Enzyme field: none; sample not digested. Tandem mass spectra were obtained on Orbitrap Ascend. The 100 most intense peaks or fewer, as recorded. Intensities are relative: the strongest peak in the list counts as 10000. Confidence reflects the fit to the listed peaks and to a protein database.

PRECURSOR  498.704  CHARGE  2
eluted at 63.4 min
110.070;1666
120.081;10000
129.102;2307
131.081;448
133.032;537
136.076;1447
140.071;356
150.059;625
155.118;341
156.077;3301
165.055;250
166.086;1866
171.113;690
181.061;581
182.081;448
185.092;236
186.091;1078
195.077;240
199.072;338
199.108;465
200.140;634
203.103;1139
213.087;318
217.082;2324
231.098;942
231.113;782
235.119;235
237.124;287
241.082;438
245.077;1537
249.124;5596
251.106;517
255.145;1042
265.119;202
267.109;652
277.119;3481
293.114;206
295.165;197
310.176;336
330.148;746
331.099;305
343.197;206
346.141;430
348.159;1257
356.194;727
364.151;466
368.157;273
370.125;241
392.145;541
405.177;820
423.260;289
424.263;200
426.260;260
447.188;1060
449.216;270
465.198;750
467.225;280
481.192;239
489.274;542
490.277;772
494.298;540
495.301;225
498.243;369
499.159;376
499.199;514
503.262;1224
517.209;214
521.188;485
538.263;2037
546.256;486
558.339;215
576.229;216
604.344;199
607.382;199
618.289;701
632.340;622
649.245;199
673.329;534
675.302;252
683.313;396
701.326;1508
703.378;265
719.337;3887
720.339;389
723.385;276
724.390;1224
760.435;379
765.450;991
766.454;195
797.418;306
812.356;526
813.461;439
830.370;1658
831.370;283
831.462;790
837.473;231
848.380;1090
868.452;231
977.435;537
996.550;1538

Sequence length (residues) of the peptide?
Number of residues: 8.

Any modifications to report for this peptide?
None to report.

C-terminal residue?
Residue: methionine (M).

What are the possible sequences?
DEFEQPTM
Posterior probability: 99%

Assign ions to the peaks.
- 120.081: immonium F
- 217.082: a2
- 245.077: b2
- 348.159: y3
- 405.177: FEQ internal
- 330.148: y3-H2O
- 150.059: y1
- 392.145: b3
- 251.106: y2
- 521.188: b4
- 364.151: a3
- 649.245: b5
Looks chimeric with: FETDFTVH, 2+, precursor 498.23. Ions: y1 156.077, y2 255.145, b2 277.119, y3 356.194, y4 503.262, y5 618.289, y6 719.337, y7 848.380